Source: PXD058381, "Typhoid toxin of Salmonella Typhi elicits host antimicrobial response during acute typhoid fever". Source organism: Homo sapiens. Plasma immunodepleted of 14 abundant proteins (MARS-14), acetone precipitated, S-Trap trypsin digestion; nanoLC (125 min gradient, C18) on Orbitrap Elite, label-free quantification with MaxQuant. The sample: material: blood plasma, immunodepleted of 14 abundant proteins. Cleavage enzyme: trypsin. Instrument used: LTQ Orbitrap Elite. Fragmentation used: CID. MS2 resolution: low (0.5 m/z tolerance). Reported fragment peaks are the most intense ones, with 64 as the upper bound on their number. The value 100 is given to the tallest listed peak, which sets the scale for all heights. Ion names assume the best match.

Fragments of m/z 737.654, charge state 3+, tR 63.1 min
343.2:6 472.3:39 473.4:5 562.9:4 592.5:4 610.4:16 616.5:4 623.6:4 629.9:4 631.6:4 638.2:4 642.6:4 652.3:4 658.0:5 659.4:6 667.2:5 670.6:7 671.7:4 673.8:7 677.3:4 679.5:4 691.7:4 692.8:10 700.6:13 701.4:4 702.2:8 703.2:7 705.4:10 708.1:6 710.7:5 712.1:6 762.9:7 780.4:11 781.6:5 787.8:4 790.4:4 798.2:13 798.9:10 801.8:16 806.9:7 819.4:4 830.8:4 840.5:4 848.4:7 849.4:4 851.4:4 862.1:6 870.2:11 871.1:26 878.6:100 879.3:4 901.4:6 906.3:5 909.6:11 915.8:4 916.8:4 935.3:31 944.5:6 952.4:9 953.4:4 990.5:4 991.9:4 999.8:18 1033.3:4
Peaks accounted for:
- 705.4: y11++
- 762.9: y12++
- 878.6: y14++
- 935.3: y15++
- 999.8: y16++
- 343.2: b3
Proposed peptide: [Formyl]-GQELC[Carbamidomethyl]ADYSENTFTEYKK
P(correct): 0.85
Molecular formula: C95H139N23O36S; Calculated monoisotopic mass: 2209.9474 Da; Order taken from the database: G1-Q2, C5-A6, Y8-K18